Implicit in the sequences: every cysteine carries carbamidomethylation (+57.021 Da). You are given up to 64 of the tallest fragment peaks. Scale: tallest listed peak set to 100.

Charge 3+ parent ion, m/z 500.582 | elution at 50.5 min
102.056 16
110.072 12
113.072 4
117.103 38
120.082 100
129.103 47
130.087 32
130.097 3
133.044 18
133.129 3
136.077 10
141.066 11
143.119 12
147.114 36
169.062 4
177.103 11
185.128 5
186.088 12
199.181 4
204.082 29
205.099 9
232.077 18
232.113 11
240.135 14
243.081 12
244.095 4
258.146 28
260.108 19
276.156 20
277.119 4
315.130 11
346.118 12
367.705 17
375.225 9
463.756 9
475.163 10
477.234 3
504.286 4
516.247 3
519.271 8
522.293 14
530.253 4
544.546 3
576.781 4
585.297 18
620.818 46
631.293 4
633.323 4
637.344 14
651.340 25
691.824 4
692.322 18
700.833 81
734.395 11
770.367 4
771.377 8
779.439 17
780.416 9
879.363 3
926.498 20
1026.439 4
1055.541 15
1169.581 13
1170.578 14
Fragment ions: 102.056 [E immonium] | 120.082 [F immonium] | 129.103 [y1-H2O+] | 130.087 [y1-NH3+] | 133.044 [C(cam) immonium] | 147.114 [y1+] | 186.088 [int AN] | 204.082 [int CA-CO] | 232.077 [int CA] | 232.113 [a2+] | 244.095 [int NE] | 258.146 [y2-H2O+] | 260.108 [b2+] | 276.156 [y2+] | 277.119 [int EF] | 315.130 [int ANE] | 346.118 [int CAN] | 375.225 [y3+] | 463.756 [y7++] | 475.163 [int CANE] | 504.286 [y4-H2O+] | 519.271 [y8-H2O++] | 522.293 [y4+] | 576.781 [y9-NH3++] | 585.297 [y9++] | 620.818 [y10++] | 633.323 [y5-H2O+] | 651.340 [y5+] | 691.824 [y11-H2O++] | 692.322 [y11-NH3++] | 700.833 [y11++] | 779.439 [y6+] | 926.498 [y7+] | 1055.541 [y8+] | 1169.581 [y9+] | 1170.578 [y9+ iso1]
Potential peptides: {"VCANEFKEFVEK": 0.99}
PTMs: only the fixed ones
Formula: C67H102N16O21S
Intensity explained: 76%
Backbone bonds with an ion: 11 of 11
Source protein: General transcription factor 3C polypeptide 1 (GTF3C1, Q12789)
Position in protein: 1362-1373
Protein's organism: Homo sapiens
Observed mass: 1498.724 Da
Residues the ladder does not order: none

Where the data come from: Material from Homo sapiens was analysed. Experimental condition: extract: whole proteome; method: triplex SILAC (light/medium/heavy), basic reversed-phase fractionation, Q Exactive; silac mix: light DMSO, medium lenalidomide 1 uM, heavy lenalidomide 10 uM; fraction: 22. Peptides were produced with trypsin as the protease. The method of fragmentation was HCD.